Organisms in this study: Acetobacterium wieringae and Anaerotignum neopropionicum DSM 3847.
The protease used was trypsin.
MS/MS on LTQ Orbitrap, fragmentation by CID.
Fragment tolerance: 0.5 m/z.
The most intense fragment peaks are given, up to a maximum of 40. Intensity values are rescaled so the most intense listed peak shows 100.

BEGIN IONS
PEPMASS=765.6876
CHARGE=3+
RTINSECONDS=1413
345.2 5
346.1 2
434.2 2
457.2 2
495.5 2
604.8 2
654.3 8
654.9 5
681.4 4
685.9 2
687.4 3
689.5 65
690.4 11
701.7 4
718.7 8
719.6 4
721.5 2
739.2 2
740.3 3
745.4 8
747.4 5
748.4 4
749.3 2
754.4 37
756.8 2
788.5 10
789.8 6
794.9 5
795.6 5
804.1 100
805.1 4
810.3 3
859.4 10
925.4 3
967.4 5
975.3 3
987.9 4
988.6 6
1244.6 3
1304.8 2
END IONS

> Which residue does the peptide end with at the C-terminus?
Lysine, K.

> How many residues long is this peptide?
Peptide length = 21 residues.

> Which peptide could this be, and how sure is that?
{"SHPVEMEDPEGVEAVPETNTK": "firm"}

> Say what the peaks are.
{"y6": 689.5, "y7": 788.5, "y8": 859.4, "y9": 988.6, "y13 2+": 685.9, "b6": 681.4, "b7": 810.3, "b8": 925.4, "b12 2+": 654.3, "b14 2+": 754.4, "b15 2+": 804.1, "b14-H2O 2+": 745.4, "y6 M+1": 690.4}